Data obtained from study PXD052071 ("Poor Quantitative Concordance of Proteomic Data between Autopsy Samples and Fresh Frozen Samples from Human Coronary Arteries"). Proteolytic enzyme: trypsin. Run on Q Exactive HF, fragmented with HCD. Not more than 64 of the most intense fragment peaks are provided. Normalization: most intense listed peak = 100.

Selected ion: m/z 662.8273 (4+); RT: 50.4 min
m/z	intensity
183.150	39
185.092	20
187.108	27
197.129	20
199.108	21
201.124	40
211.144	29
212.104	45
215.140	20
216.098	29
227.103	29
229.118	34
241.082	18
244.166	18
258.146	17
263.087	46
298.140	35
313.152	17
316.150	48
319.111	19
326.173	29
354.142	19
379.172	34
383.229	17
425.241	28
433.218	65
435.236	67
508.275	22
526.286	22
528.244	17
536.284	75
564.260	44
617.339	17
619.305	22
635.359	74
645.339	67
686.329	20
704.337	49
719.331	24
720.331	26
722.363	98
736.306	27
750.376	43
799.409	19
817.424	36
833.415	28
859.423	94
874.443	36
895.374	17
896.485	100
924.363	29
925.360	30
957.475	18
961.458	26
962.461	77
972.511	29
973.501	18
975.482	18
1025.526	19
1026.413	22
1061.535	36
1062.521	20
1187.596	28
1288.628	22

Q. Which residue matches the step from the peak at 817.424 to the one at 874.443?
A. Difference 57.019, in line with glycine (G) (residue mass 57.021).

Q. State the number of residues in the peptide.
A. 24 residues.

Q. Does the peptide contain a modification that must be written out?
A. Negative.

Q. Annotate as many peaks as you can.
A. 435.236 y3 +PYR | 536.284 y4 +T | 722.363 y5 +W | 859.423 y6 +H | 972.511 y7 +I | 1187.596 y9 +SQ | 750.376 y12^2 +PNT | 379.172 b4 | 704.337 b7 +PLD | 817.424 b8 +L | 874.443 b9 +G | 975.482 b10 +T | 1062.521 b11 +S | 686.329 b7-H2O | 799.409 b8-H2O | 957.475 b10-H2O | 313.152 internal PNT | 326.173 internal PLD | 528.244 internal PNTSQ

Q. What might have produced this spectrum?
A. GPSHPLDLGTSSPNTSQIHWTPYR [0.99]

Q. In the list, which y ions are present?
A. y3, y4, y5, y6, y7, y9 and y12.

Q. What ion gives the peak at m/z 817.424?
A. What appears at m/z 817.424 is b8, namely the first 8 residues (GPSHPLDL), charge 1+.